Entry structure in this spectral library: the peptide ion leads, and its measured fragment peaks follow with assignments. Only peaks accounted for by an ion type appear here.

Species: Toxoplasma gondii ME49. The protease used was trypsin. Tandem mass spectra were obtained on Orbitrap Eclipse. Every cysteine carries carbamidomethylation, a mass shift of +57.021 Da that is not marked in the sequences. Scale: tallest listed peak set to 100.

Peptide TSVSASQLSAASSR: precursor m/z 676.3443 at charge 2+
peak 101.071 / 20 immonium Q
peak 175.119 / 34 y1
peak 189.087 / 17 b2
peak 270.145 / 21 b3-H2O
peak 491.261 / 14 y5
peak 578.290 / 50 y6
peak 691.376 / 35 y7
peak 819.434 / 22 y8
peak 977.497 / 31 y10
peak 1064.533 / 100 y11
peak 1163.605 / 14 y12
Confidence: 0.99

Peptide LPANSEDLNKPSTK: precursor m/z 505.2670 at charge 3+
peak 129.102 / 14 y1-H2O
peak 130.085 / 5 y1-NH3
peak 141.102 / 13 PA-CO internal
peak 147.112 / 7 y1
peak 169.097 / 12 PA internal
peak 183.149 / 8 a2
peak 186.087 / 5 AN internal
peak 202.082 / 2 NS internal
peak 211.144 / 5 b2
peak 243.145 / 3 NK internal
peak 248.160 / 5 y2
peak 283.140 / 8 PAN internal
peak 286.140 / 2 PST internal
peak 332.108 / 3 SED internal
peak 335.193 / 4 y3
peak 337.695 / 3 y6(2+)
peak 370.174 / 4 PANS internal
peak 394.237 / 7 y7(2+)
peak 396.225 / 3 b4
peak 414.235 / 6 y4-H2O
peak 432.246 / 46 y4
peak 446.152 / 2 NSED internal
peak 451.751 / 6 y8(2+)
peak 467.573 / 100 y13(3+)
peak 499.215 / 3 PANSE internal
peak 516.270 / 3 y9(2+)
peak 542.330 / 2 y5-H2O
peak 559.788 / 13 y10(2+)
peak 560.341 / 11 y5
peak 607.802 / 4 y11-H2O(2+)
peak 608.299 / 9 y11-NH3(2+)
peak 614.243 / 23 PANSED internal
peak 616.810 / 29 y11(2+)
peak 643.323 / 5 y12-H2O(2+)
peak 643.818 / 10 y12-NH3(2+)
peak 652.330 / 50 y12(2+)
peak 674.383 / 18 y6
peak 691.851 / 5 y13-H2O(2+)
peak 692.342 / 6 y13-NH3(2+)
peak 700.855 / 49 y13(2+)
peak 710.299 / 3 b7-NH3
peak 727.325 / 11 b7
peak 787.468 / 8 y7
peak 884.489 / 3 y8-H2O
peak 885.468 / 2 y8-NH3
peak 902.494 / 14 y8
peak 1013.520 / 2 y9-H2O
peak 1031.538 / 9 y9
peak 1118.566 / 12 y10
peak 1232.615 / 7 y11
peak 1303.646 / 3 y12
Confidence: 0.99

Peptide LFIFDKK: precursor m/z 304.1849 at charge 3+
peak 84.080 / 30 immonium K-NH3
peak 86.096 / 73 immonium L/I
peak 101.107 / 2 immonium K
peak 120.080 / 100 immonium F
peak 129.102 / 42 y1-H2O
peak 130.086 / 5 y1-NH3
peak 147.113 / 7 y1
peak 233.165 / 17 a2
peak 235.109 / 1 FD-CO internal
peak 244.129 / 7 DK internal
peak 257.197 / 2 y2-H2O
peak 258.182 / 2 y2-NH3
peak 261.159 / 2 b2
peak 263.102 / 1 FD internal
peak 275.208 / 12 y2
peak 390.235 / 4 y3
peak 537.304 / 6 y4
peak 650.388 / 1 y5
Confidence: 0.99

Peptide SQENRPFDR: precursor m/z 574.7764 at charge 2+
peak 112.087 / 5 immonium R-NH3
peak 158.092 / 4 y1-NH3
peak 175.119 / 79 y1
peak 188.104 / 2 a2
peak 199.071 / 4 b2-NH3
peak 216.098 / 26 b2
peak 273.121 / 3 y2-NH3
peak 290.146 / 4 y2
peak 328.116 / 2 b3-NH3
peak 345.141 / 5 b3
peak 345.687 / 3 y5(2+)
peak 360.155 / 2 PFD internal
peak 394.197 / 5 y6-NH3(2+)
peak 402.710 / 48 y6(2+)
peak 437.216 / 2 y3
peak 467.231 / 5 y7(2+)
peak 516.257 / 3 y4-H2O
peak 517.239 / 4 y4-NH3
peak 522.748 / 3 y8-NH3(2+)
peak 534.268 / 44 y4
peak 565.773 / 16 precursor-H2O(2+)
peak 566.263 / 24 precursor-NH3(2+)
peak 587.292 / 3 a5
peak 598.261 / 4 b5-NH3
peak 615.284 / 19 b5
peak 673.343 / 8 y5-NH3
peak 787.383 / 18 y6-NH3
peak 831.408 / 4 a7
peak 859.404 / 4 b7
peak 916.425 / 37 y7-NH3
peak 957.407 / 3 b8-NH3
peak 974.431 / 100 b8
Confidence: 0.99

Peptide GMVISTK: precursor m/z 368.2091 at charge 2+
peak 72.080 / 80 immonium V
peak 74.060 / 10 immonium T
peak 84.080 / 59 immonium K-NH3
peak 86.096 / 100 immonium L/I
peak 101.107 / 5 immonium K
peak 104.052 / 7 immonium M
peak 129.102 / 75 y1-H2O
peak 130.086 / 40 y1-NH3
peak 147.113 / 72 y1
peak 161.074 / 71 a2
peak 173.128 / 22 IS-CO internal
peak 183.113 / 6 IS-H2O internal
peak 185.165 / 40 VI-CO internal
peak 189.069 / 39 b2
peak 189.087 / 9 ST internal
peak 201.123 / 8 IS internal
peak 213.159 / 24 VI internal
peak 230.150 / 12 y2-H2O
peak 248.160 / 54 y2
peak 288.137 / 6 b3
peak 300.189 / 6 VIS internal
peak 317.182 / 10 y3-H2O
peak 335.193 / 92 y3
peak 448.277 / 40 y4
peak 547.346 / 46 y5
Confidence: 0.99

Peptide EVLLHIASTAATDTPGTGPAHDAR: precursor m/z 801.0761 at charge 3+
peak 110.071 / 8 immonium H
peak 155.081 / 6 PG internal
peak 175.119 / 6 y1
peak 201.123 / 11 a2
peak 217.082 / 8 TD internal
peak 223.155 / 5 LH-CO internal
peak 229.119 / 12 b2
peak 246.156 / 45 y2
peak 251.150 / 8 LH internal
peak 318.129 / 6 TDT internal
peak 342.203 / 13 b3
peak 361.184 / 8 y3
peak 362.183 / 10 y7(2+)
peak 480.737 / 7 y10-H2O(2+)
peak 481.239 / 9 PGTGPA internal
peak 489.743 / 50 y10(2+)
peak 498.243 / 7 y4
peak 509.289 / 5 b10-H2O(2+)
peak 540.265 / 7 y11(2+)
peak 564.352 / 6 a5
peak 574.337 / 7 b5-H2O
peak 592.346 / 19 b5
peak 666.334 / 20 y6
peak 705.431 / 18 b6
peak 723.355 / 29 y7
peak 758.450 / 5 b7-H2O
peak 776.470 / 15 b7
peak 824.402 / 11 y8
peak 863.492 / 6 b8
peak 881.423 / 28 y9
peak 946.538 / 8 b9-H2O
peak 978.476 / 100 y10
peak 1017.570 / 14 b10-H2O
peak 1018.576 / 18 b10-H2O M+1
peak 1079.525 / 15 y11
peak 1106.619 / 13 b11
peak 1107.625 / 16 b11 M+1
peak 1194.548 / 10 y12
peak 1195.557 / 10 y12 M+1
peak 1295.599 / 6 y13
peak 1296.600 / 8 y13 M+1
peak 1322.697 / 8 b13
peak 1423.745 / 7 b14
peak 1424.745 / 10 b14 M+1
Confidence: 0.99